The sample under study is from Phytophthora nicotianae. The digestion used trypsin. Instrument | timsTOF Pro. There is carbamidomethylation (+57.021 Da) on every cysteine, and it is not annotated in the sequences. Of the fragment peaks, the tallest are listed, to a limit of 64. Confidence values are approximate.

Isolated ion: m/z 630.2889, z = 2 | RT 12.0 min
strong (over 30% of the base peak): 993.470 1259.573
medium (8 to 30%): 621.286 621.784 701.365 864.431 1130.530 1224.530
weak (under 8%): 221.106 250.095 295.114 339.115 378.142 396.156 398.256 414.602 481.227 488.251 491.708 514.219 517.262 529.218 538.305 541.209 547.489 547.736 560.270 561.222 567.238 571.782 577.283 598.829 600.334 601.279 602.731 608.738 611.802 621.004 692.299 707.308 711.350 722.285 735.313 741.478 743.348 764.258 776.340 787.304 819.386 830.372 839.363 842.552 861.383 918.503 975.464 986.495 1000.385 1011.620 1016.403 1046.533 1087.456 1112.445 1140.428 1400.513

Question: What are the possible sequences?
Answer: {"EHEYYTYVR": "99%"}

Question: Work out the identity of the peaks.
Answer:
538.31: y4
701.37: y5
864.43: y6
993.47: y7
1130.53: y8
396.16: b3
722.29: b5
975.46: y7-18
378.14: b3-18
541.21: b4-18
621.29: precursor-18^2
621.78: precursor-17^2
1259.57: precursor

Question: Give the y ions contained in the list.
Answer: y4, y5, y6, y7 and y8.

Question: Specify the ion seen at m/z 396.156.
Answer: What appears at m/z 396.156 is b3, namely the first 3 residues (EHE), charge 1+.